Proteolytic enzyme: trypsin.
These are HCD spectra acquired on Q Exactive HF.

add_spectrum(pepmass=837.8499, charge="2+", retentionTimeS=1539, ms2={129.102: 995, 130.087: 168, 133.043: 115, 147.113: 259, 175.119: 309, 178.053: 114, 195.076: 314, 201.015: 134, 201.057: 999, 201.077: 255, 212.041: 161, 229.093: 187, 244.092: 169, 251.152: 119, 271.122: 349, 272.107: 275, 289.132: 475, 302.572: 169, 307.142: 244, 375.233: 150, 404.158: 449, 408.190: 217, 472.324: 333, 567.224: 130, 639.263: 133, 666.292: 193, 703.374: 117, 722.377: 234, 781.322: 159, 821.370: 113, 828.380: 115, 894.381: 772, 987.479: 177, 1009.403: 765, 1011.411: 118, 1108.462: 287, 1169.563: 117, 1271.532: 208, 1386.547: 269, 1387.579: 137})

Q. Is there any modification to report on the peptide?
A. Yes. What should be reported: carbamidomethylation on C1, carbamidomethylation on C10 and carbamidomethylation on C13.

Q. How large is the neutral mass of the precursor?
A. The neutral mass is 1673.685 Da, from (m/z − 1.00728) × 2.

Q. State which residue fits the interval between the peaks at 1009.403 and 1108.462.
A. Here the gap is 99.059, a match for valine (V) with its residue mass of 99.068.

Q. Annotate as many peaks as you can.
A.
* 147.113 = y1 +K
* 307.142 = y2 +C(cam)
* 408.190 = y3 +T
* 639.263 = y5 +C(cam)A
* 894.381 = y8 +GPT
* 1009.403 = y9 +D
* 1108.462 = y10 +V
* 1271.532 = y11 +Y
* 1386.547 = y12 +D
* 289.132 = b2 +C(cam)K
* 404.158 = b3 +D
* 567.224 = b4 +Y
* 666.292 = b5 +V
* 781.322 = b6 +D
* 129.102 = y1-H2O
* 130.087 = y1-NH3
* 271.122 = b2-H2O
* 272.107 = b2-NH3
* 133.043 = a1

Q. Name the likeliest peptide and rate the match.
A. C(cam)KDYVDGPTC(cam)ATC(cam)K (confidence 0.99)

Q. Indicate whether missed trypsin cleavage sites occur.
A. After K2; 1 in total.

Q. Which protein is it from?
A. Basement membrane-specific heparan sulfate proteoglycan core protein (GEV33_012193, A0A8J6HA11), residues 1293 to 1306.

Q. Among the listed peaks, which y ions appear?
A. y1, y2, y3, y5, y8, y9, y10, y11 and y12.

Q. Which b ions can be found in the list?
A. b2, b3, b4, b5 and b6.